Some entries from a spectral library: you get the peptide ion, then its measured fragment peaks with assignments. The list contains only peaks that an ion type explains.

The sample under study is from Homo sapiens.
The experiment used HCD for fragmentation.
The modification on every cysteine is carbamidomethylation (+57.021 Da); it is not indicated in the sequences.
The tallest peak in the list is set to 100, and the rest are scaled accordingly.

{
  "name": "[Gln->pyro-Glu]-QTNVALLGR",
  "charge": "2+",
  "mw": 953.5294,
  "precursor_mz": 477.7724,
  "mass": [158.09,175.12,185.09,185.13,195.08,213.09,215.11,232.14,309.12,327.13,328.20,345.22,398.20,426.20,441.28,458.31,480.21,497.24,512.32,529.35,628.42],
  "relInt": [3.2,9.8,3.7,2.2,4.4,7.6,4.1,20.4,19.7,27.2,5.8,29.0,27.2,29.2,2.1,35.5,2.0,13.6,2.2,100.0,9.0],
  "assignment": ["y1-NH3","y1","a2","internal-AL","b2-H2O","b2","y2-NH3","y2","b3-H2O","b3","y3-NH3","y3","a4","b4","y4-NH3","y4","b5-NH3","b5","y5-NH3","y5","y6"]
}
P(correct): 99%

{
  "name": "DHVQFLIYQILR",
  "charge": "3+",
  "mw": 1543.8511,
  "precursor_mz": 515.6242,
  "mass": [110.07,120.08,136.08,158.09,175.12,199.18,225.10,227.17,228.13,253.09,271.18,288.20,292.13,334.15,338.19,346.71,352.16,384.26,401.29,405.21,452.22,462.21,480.22,511.34,512.32,529.34,599.29,609.28,627.29,675.38,692.41,712.38,722.36,723.35,740.37,788.47,805.49,825.46,853.46,918.57],
  "relInt": [2.9,17.2,47.6,3.5,20.6,3.0,2.7,3.1,2.1,27.0,6.7,13.8,17.3,3.3,2.4,3.8,23.7,2.5,31.9,7.0,2.4,3.1,40.2,3.7,13.8,49.0,11.7,3.1,73.5,4.6,100.0,7.0,2.6,2.3,46.8,2.1,39.9,2.0,13.2,2.0],
  "assignment": ["Imm-H","Imm-F","Imm-Y","y1-NH3","y1","internal-LI-CO","a2","internal-LI","internal-VQ","b2","y2-NH3","y2","internal-YQ","b3-H2O","y5-NH3²⁺","y5²⁺","b3","y3-NH3","y3","internal-IYQ","a4","b4-H2O","b4","y4-H2O","y4-NH3","y4","a5","b5-H2O","b5","y5-NH3","y5","a6","b6-H2O","b6-NH3","b6","y6-NH3","y6","a7","b7","y7"]
}
P(correct): 99%

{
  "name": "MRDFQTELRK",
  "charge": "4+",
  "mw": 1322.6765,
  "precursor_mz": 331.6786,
  "mass": [120.08,129.10,130.09,147.11,202.09,203.10,208.65,213.09,231.10,264.17,271.12,272.14,286.19,288.15,303.22,323.70,378.72,379.22,398.22,403.18,416.30,419.21,522.25,527.33,545.34,547.26,550.25,646.39,757.42],
  "relInt": [89.6,7.8,11.1,11.4,8.7,18.8,20.4,9.3,10.7,27.4,21.6,23.7,8.1,12.1,24.2,47.8,24.4,100.0,9.3,61.0,86.3,22.1,10.8,16.2,49.0,8.5,21.8,22.0,10.0],
  "assignment": ["Imm-F","y1-H2O","y1-NH3","y1","b3²⁺","internal-TE-CO","y3²⁺","internal-TE-H2O","internal-TE","y4-H2O²⁺","b2-NH3","internal-RD","y2-NH3","b2","y2","y5²⁺","y6-H2O²⁺","y6-NH3²⁺","y9³⁺","b3","y3","internal-RDF","a4","y4-H2O","y4","internal-RDFQ","b4","y5","y6-NH3"]
}
P(correct): 99%